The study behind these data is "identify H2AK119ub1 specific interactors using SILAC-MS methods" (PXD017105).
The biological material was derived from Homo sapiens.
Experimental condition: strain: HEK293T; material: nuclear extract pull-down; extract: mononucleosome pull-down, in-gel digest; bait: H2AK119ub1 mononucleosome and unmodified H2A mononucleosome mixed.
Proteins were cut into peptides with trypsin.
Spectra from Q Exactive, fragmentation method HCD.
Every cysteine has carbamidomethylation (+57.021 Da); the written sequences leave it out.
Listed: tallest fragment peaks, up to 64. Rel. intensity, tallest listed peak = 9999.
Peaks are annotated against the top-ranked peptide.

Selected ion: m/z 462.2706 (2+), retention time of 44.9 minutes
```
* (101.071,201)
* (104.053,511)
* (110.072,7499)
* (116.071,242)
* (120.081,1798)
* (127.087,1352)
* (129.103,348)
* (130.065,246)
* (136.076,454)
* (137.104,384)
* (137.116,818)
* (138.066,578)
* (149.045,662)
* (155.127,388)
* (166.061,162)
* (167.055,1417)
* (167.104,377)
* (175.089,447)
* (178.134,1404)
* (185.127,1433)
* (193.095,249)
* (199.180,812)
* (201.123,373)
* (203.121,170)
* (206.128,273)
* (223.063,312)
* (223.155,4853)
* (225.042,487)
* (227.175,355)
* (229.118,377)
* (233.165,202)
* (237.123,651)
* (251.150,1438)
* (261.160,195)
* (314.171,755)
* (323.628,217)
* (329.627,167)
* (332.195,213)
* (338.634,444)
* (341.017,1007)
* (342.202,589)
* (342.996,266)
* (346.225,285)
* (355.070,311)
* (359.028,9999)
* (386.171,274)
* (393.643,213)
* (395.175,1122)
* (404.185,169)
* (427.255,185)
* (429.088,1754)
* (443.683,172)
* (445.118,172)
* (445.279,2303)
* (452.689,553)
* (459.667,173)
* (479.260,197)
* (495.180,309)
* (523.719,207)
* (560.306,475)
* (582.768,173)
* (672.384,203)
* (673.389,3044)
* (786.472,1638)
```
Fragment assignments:
imm(H) 110.072
imm(F) 120.081
y1 185.127
int(IL-CO) 199.180
int(LD-CO) 201.123
a2 223.155
int(IL) 227.175
int(LD) 229.118
int(IF-CO) 233.165
b2 251.150
int(IF) 261.160
y2 332.195
int(ILD) 342.202
b3-H2O 346.225
y3 445.279
b4 479.260
y4 560.306
y5 673.389
y6 786.472
Best hit: HILDIFR(+10)
Probability correct: 0.99
PTMs: a heavy SILAC label on R7
Monoisotopic mass: 922.5264 Da
Error: +0.3 ppm
Matched intensity: 48%
Bond coverage: 6 of 6
Protein: Histone lysine demethylase PHF8 (PHF8, Q9UPP1)
Location: 410-416
Species: Homo sapiens
Observed mass: 922.527 Da
Stretches of unproven order: none